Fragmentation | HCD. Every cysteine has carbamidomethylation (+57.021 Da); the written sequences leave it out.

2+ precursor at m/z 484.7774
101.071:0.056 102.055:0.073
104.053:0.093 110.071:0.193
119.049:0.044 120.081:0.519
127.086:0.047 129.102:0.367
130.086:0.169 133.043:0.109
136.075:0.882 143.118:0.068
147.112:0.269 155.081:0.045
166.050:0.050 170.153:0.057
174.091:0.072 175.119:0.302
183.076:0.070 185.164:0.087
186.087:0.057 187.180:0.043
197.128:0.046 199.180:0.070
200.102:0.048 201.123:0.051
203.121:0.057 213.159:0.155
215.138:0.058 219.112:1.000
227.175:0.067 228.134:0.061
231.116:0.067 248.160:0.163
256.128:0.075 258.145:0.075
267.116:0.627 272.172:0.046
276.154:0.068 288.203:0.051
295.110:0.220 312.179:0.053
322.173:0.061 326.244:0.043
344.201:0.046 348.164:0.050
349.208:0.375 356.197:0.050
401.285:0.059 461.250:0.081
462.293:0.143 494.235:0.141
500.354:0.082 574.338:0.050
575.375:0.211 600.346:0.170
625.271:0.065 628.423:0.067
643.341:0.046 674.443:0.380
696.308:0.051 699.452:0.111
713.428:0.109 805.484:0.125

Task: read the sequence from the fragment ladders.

Given a precursor m/z of 484.7774 and a charge of 2+, the neutral mass equals 967.540 Da.

y series, read from the C-terminus, starting from water plus a proton (19.018):
y1 147.112: +128.094 = K
y2 248.160: +101.048 = T
y3 349.208: +101.048 = T
y4 462.293: +113.085 = L/I
y5 575.375: +113.082 = L/I
y6 674.443: +99.068 = V
y7 805.484: +131.041 = M
Intact peptide (MH+) less the final y ion: 163.06 = Y

We match the spectrum to YMVLITTK, calculated mass 967.541 Da. These steps cannot tell L from I.

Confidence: 99%
Peak identities: y1+ (147.11), y2+ (248.16), y3+ (349.21), y4+ (462.29), y5+ (575.38), y6+ (674.44), y7+ (805.48), b2+ (295.11), y1-H2O+ (129.10), y1-NH3+ (130.09), a2+ (267.12), VLI internal (326.24), MVL internal (344.20), immonium M (104.05), immonium Y (136.08)